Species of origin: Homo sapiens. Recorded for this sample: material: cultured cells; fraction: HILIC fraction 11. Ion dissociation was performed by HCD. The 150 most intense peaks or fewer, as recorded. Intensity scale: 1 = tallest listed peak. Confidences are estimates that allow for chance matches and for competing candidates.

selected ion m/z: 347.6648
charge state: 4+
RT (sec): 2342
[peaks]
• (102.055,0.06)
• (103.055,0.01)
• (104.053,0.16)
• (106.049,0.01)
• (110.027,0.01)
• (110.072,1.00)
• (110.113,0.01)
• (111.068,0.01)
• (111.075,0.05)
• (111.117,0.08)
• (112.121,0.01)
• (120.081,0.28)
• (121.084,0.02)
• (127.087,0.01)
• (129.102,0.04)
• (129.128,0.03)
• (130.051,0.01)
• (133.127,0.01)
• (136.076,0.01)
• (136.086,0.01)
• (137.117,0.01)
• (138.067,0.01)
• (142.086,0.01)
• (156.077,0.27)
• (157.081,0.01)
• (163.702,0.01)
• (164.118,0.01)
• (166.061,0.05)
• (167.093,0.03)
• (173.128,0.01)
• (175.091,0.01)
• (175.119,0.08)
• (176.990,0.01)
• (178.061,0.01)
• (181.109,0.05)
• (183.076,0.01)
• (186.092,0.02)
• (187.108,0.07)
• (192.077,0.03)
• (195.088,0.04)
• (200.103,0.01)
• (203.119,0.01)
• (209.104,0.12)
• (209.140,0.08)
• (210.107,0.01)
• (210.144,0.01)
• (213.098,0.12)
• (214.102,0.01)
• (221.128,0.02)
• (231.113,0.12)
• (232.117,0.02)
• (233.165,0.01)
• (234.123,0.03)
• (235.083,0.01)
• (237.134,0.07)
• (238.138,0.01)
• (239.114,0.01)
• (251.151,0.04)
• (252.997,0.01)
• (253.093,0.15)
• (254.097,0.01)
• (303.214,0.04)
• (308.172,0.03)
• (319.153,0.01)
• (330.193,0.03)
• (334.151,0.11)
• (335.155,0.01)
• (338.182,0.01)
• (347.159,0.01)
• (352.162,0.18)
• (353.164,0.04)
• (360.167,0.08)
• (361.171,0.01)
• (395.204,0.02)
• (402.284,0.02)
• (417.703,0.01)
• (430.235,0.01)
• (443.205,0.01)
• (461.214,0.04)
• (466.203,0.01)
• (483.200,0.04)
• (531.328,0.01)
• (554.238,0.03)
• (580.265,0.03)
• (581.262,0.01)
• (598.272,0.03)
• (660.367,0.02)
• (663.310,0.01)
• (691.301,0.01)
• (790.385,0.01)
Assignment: HDVMAHVHTFGH
ID confidence: confident
PTMs: none; Chemical formula: C61H86N20O16S; Precursor mass error: +3.6 ppm; Cleavages seen: 10 of 11; Taxon: Homo sapiens; Stretches of unproven order: H1-D2
Labelled peaks: 104.05: imm M, 110.07: imm H, 111.08: imm H M+1, 120.08: imm F, 121.08: imm F M+1, 138.07: y1-H2O, 156.08: y1, 157.08: y1 M+1, 181.11: internal AH-CO, 195.09: y2-H2O, 209.10: internal AH, 209.14: internal HV-CO, 210.11: internal AH M+1, 210.14: internal HV-CO M+1, 213.10: y2, 214.10: y2 M+1, 231.11: y4(2+), 235.08: b2-H2O, 237.13: internal HV, 238.14: internal HV M+1, 239.11: internal HT, 253.09: b2, 254.10: b2 M+1, 308.17: internal AHV, 334.15: b3-H2O, 335.16: b3-H2O M+1, 338.18: internal VHT, 352.16: b3, 353.16: b3 M+1, 360.17: y3, 361.17: y3 M+1, 417.70: y7(2+), 443.21: y4-H2O, 461.21: y4, 483.20: b4, 554.24: b5, 580.27: y5-H2O, 598.27: y5, 691.30: b6